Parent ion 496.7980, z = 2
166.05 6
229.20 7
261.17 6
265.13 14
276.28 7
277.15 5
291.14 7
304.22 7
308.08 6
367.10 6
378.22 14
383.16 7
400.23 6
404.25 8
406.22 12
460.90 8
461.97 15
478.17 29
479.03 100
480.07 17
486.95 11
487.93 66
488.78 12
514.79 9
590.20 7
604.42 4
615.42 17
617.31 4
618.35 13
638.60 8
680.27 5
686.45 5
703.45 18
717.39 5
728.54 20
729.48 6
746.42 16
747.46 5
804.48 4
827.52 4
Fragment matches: 166.05 b1, 261.17 y2, 265.13 b2, 378.22 b3, 487.93 precursor-H2O(2+), 604.42 b5, 615.42 y5, 728.54 y6, 729.48 y6 13C, 827.52 y7
Likeliest peptide: [Formyl]-HVIILQNK
Confidence in the match: strong, 90%
Other candidates: nothing close
Modifications: formylation on the N-terminus; Monoisotopic mass: 991.5815 Da; Precursor mass error: -0.0 ppm; Matched intensity: 30%; Bonds covered: 5 of 7; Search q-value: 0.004; Protein match: Eukaryotic translation initiation factor 2 subunit gamma (GCD11, P32481); Protein positions: 243-250; Taxon: Saccharomyces cerevisiae; Measured neutral mass: 991.581 Da

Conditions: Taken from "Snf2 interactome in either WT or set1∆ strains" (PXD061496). The material is from Saccharomyces cerevisiae. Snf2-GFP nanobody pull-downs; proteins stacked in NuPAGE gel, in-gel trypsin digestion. enzyme=trypsin. MS/MS acquired on Orbitrap Fusion. Fragment masses are of low resolution, good to about 0.5 m/z.